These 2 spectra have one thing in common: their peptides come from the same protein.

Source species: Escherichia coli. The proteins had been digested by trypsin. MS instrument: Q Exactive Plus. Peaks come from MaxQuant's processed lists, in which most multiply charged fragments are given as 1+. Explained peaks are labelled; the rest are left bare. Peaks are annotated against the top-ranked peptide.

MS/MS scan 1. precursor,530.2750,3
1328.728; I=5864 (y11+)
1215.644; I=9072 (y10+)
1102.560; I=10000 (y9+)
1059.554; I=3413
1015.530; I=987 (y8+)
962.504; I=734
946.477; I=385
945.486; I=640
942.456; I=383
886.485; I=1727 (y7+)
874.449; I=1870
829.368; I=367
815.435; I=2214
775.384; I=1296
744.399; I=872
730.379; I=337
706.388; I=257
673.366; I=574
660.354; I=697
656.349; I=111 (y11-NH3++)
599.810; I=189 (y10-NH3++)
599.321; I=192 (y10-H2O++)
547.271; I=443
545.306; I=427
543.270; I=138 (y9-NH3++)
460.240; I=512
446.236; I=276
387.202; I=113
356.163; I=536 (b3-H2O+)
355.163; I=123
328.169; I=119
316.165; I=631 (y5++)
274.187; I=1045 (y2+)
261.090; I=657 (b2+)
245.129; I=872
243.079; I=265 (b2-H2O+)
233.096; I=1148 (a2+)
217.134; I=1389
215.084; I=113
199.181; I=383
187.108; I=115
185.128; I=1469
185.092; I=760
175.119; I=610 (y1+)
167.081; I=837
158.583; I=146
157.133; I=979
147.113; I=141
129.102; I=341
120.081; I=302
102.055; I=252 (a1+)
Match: EMIISEVRNNEVR - 99%

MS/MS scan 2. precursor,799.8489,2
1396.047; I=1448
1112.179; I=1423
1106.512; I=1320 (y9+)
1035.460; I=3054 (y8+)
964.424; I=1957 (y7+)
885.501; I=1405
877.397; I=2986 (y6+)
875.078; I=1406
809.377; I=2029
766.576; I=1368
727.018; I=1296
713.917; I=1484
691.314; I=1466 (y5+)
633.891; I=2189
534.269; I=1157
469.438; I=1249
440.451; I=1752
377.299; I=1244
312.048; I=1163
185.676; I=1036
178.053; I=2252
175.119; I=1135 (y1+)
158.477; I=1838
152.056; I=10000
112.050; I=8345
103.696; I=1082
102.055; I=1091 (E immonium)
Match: FSEEAASWMQEQR - 99%

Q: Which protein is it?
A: Chaperone SurA (surA, P0ABZ8).

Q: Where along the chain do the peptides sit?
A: EMIISEVRNNEVR (135-147), FSEEAASWMQEQR (406-418).

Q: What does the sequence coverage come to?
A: 6% coverage, from 26 of 428 residues.